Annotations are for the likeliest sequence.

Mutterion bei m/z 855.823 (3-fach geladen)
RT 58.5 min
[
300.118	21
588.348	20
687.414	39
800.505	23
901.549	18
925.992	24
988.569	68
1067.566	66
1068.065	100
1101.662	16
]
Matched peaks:
588.348	y5
687.414	y6
800.505	y7
901.549	y8
988.569	y9
1101.662	y10
Potential peptides:
* KPLLIIAEDVDGEALSTLVVNSLR (confidence 0.90)
Modifications: none | Intensity explained: 47% | Cleavages seen: 6 of 23 | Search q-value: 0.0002 | From protein: Chaperonin GroEL (groEL, A0A9R0U687) | Position in protein: 243-266 | Stretches of unproven order: K1-A14, V20-R24

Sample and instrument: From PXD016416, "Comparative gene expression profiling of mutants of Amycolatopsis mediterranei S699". This sample is of Amycolatopsis mediterranei S699 origin. Sample conditions: material: cells. Digest: trypsin. Analysis was carried out on Q Exactive.